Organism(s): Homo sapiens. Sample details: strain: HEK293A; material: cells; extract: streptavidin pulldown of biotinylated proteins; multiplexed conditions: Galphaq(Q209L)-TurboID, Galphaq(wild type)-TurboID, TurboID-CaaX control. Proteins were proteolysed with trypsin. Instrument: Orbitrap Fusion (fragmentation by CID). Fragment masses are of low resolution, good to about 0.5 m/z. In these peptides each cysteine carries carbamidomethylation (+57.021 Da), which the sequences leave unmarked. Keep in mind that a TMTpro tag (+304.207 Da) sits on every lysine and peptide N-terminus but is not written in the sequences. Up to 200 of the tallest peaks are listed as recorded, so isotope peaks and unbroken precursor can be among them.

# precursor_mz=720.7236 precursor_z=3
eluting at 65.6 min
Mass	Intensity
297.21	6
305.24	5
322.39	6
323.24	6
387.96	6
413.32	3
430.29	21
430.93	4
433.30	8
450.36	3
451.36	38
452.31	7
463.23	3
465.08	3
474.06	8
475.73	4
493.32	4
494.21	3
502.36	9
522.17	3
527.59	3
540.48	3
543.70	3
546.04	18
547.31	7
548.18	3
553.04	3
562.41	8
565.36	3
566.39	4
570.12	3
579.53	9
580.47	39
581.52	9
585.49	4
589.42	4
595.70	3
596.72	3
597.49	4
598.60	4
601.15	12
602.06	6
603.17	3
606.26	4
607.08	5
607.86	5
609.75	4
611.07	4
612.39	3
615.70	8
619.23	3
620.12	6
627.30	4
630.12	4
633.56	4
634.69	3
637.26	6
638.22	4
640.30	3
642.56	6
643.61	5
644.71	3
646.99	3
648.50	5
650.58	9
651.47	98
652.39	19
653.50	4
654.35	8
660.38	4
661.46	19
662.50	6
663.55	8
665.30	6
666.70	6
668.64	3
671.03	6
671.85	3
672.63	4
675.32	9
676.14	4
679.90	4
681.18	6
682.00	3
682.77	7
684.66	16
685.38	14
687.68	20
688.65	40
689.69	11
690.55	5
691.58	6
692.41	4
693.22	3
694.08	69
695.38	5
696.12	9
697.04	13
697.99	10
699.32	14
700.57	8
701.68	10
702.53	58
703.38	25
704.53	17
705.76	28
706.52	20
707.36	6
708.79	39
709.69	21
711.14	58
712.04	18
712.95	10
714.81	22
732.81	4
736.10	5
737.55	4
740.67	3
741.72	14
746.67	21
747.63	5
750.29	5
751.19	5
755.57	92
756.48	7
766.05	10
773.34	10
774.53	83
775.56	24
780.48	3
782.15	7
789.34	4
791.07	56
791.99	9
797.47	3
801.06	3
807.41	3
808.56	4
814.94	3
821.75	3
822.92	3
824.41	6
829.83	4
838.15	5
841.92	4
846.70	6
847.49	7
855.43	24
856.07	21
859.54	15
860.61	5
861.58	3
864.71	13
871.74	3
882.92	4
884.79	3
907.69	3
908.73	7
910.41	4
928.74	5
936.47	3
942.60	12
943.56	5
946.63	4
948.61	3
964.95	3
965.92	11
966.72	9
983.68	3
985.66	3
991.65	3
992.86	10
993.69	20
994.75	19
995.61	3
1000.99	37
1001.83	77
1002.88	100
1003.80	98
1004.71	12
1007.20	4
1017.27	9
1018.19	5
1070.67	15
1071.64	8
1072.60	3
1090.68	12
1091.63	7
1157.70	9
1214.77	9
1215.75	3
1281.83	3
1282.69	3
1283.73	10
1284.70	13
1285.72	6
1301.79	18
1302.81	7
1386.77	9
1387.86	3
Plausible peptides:
* QNNLPAQSGSHAAEK: 99%
Theoretical neutral mass: 2159.1580 Da
Explained intensity: 38%
From protein: Ankyrin repeat domain-containing protein 27 (ANKRD27, Q96NW4)
Residues: 983-997
Organism: Homo sapiens
Measured neutral mass: 2159.149 Da
Order taken from the database: P5-A6, H11-A12
Labelled peaks:
- 451.36: y1
- 580.47: y2
- 651.47: y3
- 859.54: y5
- 946.63: y6
- 474.06: y6(2+)
- 502.36: y7(2+)
- 1090.68: y8
- 546.04: y8(2+)
- 1386.77: y11
- 694.08: y11(2+)
- 864.71: y14(2+)
- 433.30: b1
- 547.31: b2
- 661.46: b3
- 774.53: b4
- 942.60: b6
- 1070.67: b7
- 1157.70: b8
- 579.53: b8(2+)
- 1214.77: b9
- 1301.79: b10
- 755.57: b12(2+)
- 791.07: b13(2+)
- 562.41: y2-18
- 1283.73: b10-18
- 711.14: b11-18(2+)
- 855.43: b14(2+) or y14-18(2+)
- 714.81: p-18(3+)
- 452.31: y1 isotope
- 581.52: y2 isotope
- 652.39: y3 isotope
- 662.50: b3 isotope
- 775.56: b4 isotope
- 860.61: y5 isotope
- 943.56: b6 isotope
- 1071.64: b7 isotope
- 1091.63: y8 isotope
- 1215.75: b9 isotope
- 1302.81: b10 isotope
- 1387.86: y11 isotope